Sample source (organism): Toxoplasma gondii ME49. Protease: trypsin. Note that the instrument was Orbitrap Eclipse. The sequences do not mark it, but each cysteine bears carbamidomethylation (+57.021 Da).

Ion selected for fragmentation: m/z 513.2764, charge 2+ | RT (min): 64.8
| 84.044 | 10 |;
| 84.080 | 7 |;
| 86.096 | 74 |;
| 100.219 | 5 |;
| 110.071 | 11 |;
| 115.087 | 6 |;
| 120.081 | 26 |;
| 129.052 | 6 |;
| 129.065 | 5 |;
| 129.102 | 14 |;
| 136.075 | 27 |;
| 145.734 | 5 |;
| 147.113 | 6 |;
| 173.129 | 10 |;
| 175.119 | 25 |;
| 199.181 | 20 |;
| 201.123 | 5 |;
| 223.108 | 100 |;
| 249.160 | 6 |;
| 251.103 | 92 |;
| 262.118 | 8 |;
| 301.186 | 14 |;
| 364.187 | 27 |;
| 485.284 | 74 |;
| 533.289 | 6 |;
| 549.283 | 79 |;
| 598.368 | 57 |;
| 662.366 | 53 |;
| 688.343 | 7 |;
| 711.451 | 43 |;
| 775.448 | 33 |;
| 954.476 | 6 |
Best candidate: SYLIGAVM[+15.9949]R
Certainty: almost certain, 99%
Modified residues: oxidation on M8; Calculated monoisotopic mass: 1024.5376 Da; Matched intensity: 79%; Cleavages seen: 4 of 8; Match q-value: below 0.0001; From protein: asparagine--tRNA ligase (TGME49_270510, S8EYC0)
Marked peaks:
175.119 y1
549.283 y5
662.366 y6
775.448 y7
251.103 b2
364.187 b3
485.284 y5-CH4SO
598.368 y6-CH4SO
711.451 y7-CH4SO
223.108 a2
129.065 internal GA
86.096 imm(L/I)
136.075 imm(Y)